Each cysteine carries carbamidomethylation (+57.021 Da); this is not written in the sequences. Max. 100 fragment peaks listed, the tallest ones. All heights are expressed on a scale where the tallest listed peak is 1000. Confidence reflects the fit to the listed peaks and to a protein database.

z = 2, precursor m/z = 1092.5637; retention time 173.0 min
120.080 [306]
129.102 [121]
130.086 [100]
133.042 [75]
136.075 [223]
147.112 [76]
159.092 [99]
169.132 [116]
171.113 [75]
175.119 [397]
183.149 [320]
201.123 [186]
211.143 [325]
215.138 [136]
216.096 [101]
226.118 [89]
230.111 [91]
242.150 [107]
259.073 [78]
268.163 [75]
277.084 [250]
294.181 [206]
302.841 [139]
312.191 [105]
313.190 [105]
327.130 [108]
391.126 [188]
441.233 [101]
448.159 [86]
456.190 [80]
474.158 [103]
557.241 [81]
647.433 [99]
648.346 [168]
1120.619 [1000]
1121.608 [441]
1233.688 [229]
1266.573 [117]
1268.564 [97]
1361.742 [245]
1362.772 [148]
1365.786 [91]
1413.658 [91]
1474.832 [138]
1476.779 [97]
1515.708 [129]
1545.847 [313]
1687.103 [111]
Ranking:
* M[Oxidation]ENTFALQIPYVMGIIATR, probable
Chemical formula: C98H158N24O28S2; Calculated mass: 2183.1119 Da; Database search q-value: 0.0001; Source protein: Cytochrome D ubiquinol oxidase subunit I (cydA, B4ESR3); Position in protein: 280-298; Species: Proteus mirabilis; Neutral mass: 2183.113 Da; Order taken from the database: M1-E2, T4-F5, P10-T18
Annotated peaks:
120.08 → immonium F
136.08 → immonium Y
175.12 → y1
259.07 → b2-H2O
277.08 → b2
327.13 → b3-CH4SO
391.13 → b3
474.16 → b4-H2O
1120.62 → y10
1233.69 → y11
1361.74 → y12
1474.83 → y13
1545.85 → y14

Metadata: Species listed for the study: Candida albicans and Proteus mirabilis HI4320. Recorded for this sample: strain: HI4320; medium: KBM cell culture medium; treatment: none (unconditioned medium); time: 5 h. The sample was digested using trypsin. Mass spectrometer used: Q Exactive HF.